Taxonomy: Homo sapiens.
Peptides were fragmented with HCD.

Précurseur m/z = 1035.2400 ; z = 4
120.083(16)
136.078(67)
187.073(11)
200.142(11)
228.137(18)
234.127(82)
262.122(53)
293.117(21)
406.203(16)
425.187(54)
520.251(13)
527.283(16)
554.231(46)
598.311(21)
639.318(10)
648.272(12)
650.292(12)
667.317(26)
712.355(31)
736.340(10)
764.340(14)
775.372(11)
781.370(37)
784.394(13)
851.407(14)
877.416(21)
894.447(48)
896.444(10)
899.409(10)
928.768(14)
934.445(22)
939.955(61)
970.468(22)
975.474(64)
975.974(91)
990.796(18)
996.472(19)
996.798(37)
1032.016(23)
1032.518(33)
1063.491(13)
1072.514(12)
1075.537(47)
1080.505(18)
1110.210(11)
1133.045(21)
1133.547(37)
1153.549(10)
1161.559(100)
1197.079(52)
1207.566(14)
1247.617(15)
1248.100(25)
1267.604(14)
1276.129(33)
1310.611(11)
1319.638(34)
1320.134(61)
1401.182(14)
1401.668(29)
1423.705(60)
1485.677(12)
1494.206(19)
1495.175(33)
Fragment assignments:
| m/z | ion |
|---|---|
| 120.083 | immonium F |
| 136.078 | immonium Y |
| 187.073 | internal GE |
| 200.142 | internal LN-28 |
| 228.137 | internal LN |
| 234.127 | internal NF-28 |
| 262.122 | internal NF |
| 293.117 | internal YE |
| 406.203 | internal YEL |
| 425.187 | internal NFY |
| 520.251 | internal YELN |
| 554.231 | internal NFYE |
| 598.311 | y5 |
| 712.355 | y11^2 |
| 784.394 | y6 |
| 934.445 | y25^3 |
| 939.955 | y15^2 |
| 970.468 | y7 |
| 975.474 | y16^2 |
| 975.974 | y16^2 M+1 |
| 996.472 | y27^3 |
| 996.798 | y27^3 M+1 |
| 1032.016 | y17^2 |
| 1032.518 | y17^2 M+1 |
| 1075.537 | y18^2 |
| 1133.045 | y19^2 |
| 1133.547 | y19^2 M+1 |
| 1161.559 | y20^2 |
| 1197.079 | y21^2 |
| 1207.566 | b23-17^2 |
| 1267.604 | y23-17^2 |
| 1310.611 | y24-18^2 |
| 1319.638 | y24^2 |
| 1320.134 | y24^2 M+1 |
| 1423.705 | y11 |
| 1485.677 | y27-17^2 |
| 1494.206 | y27^2 |
Best candidate: EKNFYELNIGEYSGTAGDSLAGNFHPEVQWWASHQR 90%
Elemental formula: C186H261N51O58